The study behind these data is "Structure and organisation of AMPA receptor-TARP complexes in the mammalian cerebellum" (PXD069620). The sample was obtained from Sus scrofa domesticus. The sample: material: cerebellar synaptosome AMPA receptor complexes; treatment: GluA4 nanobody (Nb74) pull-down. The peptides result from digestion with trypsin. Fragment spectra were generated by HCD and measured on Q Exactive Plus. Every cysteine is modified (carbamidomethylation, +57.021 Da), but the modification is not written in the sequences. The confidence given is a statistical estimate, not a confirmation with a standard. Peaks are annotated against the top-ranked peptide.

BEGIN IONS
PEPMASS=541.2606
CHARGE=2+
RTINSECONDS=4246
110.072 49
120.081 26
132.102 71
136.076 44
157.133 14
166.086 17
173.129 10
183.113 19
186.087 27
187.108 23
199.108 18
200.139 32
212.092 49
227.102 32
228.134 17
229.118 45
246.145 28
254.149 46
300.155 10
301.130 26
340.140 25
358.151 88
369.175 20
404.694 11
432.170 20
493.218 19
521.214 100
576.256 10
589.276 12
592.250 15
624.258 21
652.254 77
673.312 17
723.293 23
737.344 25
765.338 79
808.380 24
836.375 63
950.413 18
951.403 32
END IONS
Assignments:
ion	m/z
y1	132.102
y2	246.145
b3	358.151
b4	521.214
b5	652.254
b6	765.338
b7	836.375
b8	950.413
y2-H2O	228.134
y2-NH3	229.118
y3-NH3	300.155
b3-H2O	340.140
a4	493.218
a5	624.258
a6	737.344
a7	808.380
internal-AN	186.087
internal-YH	301.130
internal-HYM	432.170
imm. H	110.072
imm. Y	136.076
Proposed peptides:
* GYHYMLANL: almost certain
PTMs: none | Elemental formula: C50H72N12O13S | Monoisotopic mass: 1080.5063 Da | Cleavages seen: 6 of 8 | Measured neutral mass: 1080.507 Da | Termini: one end was not made by the enzyme